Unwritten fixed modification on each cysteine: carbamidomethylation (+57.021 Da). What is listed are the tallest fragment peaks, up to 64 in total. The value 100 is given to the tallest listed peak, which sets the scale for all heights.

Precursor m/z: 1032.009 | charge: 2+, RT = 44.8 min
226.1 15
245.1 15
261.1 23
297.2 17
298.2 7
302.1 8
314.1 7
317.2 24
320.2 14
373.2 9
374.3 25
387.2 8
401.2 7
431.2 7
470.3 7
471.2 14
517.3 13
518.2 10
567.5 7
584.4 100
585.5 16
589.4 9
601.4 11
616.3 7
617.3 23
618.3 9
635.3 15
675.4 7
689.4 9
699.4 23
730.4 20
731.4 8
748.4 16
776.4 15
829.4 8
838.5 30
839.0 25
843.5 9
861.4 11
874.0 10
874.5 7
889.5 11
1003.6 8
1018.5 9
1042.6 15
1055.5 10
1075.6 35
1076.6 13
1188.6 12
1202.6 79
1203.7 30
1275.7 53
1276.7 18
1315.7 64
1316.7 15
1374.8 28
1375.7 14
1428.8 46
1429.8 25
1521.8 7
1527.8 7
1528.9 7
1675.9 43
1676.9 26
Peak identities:
b3: 317.2
y3-NH3: 387.2
y4: 517.3
y5: 616.3
b7: 689.4
y6: 776.4
y15++: 838.5
y16++: 874.0
y7: 889.5
y18++: 1003.6
y8: 1018.5
y9: 1075.6
y9 M+1: 1076.6
y10: 1188.6
y11: 1275.7
y11 M+1: 1276.7
y12: 1374.8
y12 M+1: 1375.7
y13: 1521.8
b15-H2O: 1528.9
y15: 1675.9
y15 M+1: 1676.9
Hits:
1. GVCAPGFVSLGEICVLNDR: firm, 99%
Calculated mass: 2061.9976 Da
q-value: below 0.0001
Protein match: Proteinase inhibitor I1 Kazal (Nmar_1015, A9A3H9)
Order taken from the database: V2-C3, P5-G6, L16-R19

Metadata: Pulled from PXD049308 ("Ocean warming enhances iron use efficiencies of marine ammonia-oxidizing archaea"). The material is from Nitrosopumilus maritimus SCM1. Mid-exponential cells; proteins extracted by modified bead-beating method, trypsin digested; LC-MS/MS on Dionex nanoLC coupled to Thermo Orbitrap Fusion. Conditions of this sample: strain: SCM1; material: whole cells; medium: trace metal clean medium with 1 mM ammonia. For digestion, trypsin was used. The spectra were recorded on Orbitrap Fusion. Fragment m/z values are accurate only to about 0.5.